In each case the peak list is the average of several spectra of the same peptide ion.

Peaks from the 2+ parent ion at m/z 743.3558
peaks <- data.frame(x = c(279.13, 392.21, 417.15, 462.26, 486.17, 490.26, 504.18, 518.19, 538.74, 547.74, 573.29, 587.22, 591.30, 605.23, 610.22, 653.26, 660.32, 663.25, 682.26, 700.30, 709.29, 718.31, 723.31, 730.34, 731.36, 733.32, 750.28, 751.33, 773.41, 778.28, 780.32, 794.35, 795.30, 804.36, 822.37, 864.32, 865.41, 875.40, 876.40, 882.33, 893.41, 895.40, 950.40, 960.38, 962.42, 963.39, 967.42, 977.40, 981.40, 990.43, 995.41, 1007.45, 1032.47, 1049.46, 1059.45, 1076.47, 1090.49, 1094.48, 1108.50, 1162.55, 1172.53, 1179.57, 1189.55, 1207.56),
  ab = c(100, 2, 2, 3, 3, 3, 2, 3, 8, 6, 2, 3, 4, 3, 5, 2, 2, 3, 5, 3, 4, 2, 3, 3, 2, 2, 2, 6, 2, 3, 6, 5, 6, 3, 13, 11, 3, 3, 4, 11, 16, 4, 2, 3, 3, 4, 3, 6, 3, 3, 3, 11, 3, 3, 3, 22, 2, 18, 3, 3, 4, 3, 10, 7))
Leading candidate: IVGGYTC(cam)AANSIPY (confidence 99%)
Elemental formula: C66H100N16O21S
Theoretical neutral mass: 1484.6970 Da
Bonds covered: 8 of 13
Order not fixed by the main ion series: I1-Y5, P13-Y14
Fragment matches:
279.13: y2 +PY
392.21: y3 +I
490.26: b5
591.30: b6 +T
751.33: b7 +C(cam)
822.37: b8 +A
893.41: b9 +A
1007.45: b10 +N
1094.48: b11 +S
1207.56: b12 +I
573.29: b6-H2O
733.32: b7-H2O
804.36: b8-H2O
875.40: b9-H2O
990.43: b10-NH3
1076.47: b11-H2O
1189.55: b12-H2O
462.26: a5
865.41: a9
1179.57: a12
417.15: C(cam)AAN internal

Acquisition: Sample organism: Zea mays. The technique used to fragment the peptides was CID.